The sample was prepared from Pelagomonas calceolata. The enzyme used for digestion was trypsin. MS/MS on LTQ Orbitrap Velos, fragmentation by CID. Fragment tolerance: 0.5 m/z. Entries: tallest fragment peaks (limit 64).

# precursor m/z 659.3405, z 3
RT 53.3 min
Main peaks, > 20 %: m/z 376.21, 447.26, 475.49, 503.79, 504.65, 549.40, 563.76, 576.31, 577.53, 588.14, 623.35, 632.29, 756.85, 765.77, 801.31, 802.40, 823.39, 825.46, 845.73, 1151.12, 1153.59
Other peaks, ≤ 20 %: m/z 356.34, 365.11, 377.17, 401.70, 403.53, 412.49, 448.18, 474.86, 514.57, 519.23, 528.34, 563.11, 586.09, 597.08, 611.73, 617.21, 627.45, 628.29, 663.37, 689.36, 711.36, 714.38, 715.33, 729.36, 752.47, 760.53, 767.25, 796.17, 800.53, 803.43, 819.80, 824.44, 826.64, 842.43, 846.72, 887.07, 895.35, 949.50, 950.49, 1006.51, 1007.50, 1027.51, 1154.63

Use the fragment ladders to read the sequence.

The precursor's neutral mass is 1975.000 Da, given m/z 659.3405 and charge 3+.

From a start of water plus a proton (19.018), the y ions read from the C-terminal end:
y1 376.21: +357.19 = K(+229.16)
y2 447.26: +71.05 = A
y3 576.31: +129.05 = E
y4 663.37: +87.06 = S
y5 823.39: +160.02 = C(+57.02)
y7 1027.51: +204.12 = a gap that fits F + G, or G + M(+15.99) (order open)
What remains between the final y ion and the whole peptide (MH+)? 948.50 = a stretch of undetermined residues

Here is the b series, read from the N-terminus and starting from a proton (1.007):
b(n) 519.23: +518.22 = a gap that fits C(+57.02) + E, after taking off the terminal +229.16 (order open)
b(n) 632.29: +113.06 = L/I
b(n) 689.36: +57.07 = G
b(n) 802.40: +113.04 = L/I
b(n) 949.50: +147.10 = a gap consistent with F, or M(+15.99)
b(n) 1006.51: +57.01 = G
b(n) 1153.59: +147.08 = F

Combined: [518.22 Da]LGL[147.10 Da]GFC[Carbamidomethyl]SEAK[TMT6plex]. These steps give only the mass of each gap. Leu and Ile weigh the same, so both are written L.

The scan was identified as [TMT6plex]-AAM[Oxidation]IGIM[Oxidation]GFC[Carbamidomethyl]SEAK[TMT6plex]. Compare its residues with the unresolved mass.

The gap of 518.22 is [TMT6plex]-AAM[Oxidation], calculated 518.273.
The gap of 147.10 is M[Oxidation], calculated 147.035.
Its calculated mass is 1974.998 Da, and the precursor gives 1975.000.

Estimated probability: 0.99
Fragment ions: 577.53 (b9^2); 447.26 (y2); 475.49 (b7^2); 503.79 (b8^2); 376.21 (y1); 802.40 (b6); 801.31 (b13^2); 823.39 (y5); 632.29 (b4); 576.31 (y3); 765.77 (b12^2); 1153.59 (b9); 949.50 (b7); 448.18 (y2 iso1); 824.44 (y5 iso1); 803.43 (b6 iso1); 689.36 (b5); 519.23 (b3); 663.37 (y4); 1006.51 (b8); 377.17 (y1 iso1); 1154.63 (b9 iso1); 950.49 (b7 iso1); 729.36 (y11^2); 1007.50 (b8 iso1); 514.57 (y7^2); 1027.51 (y7)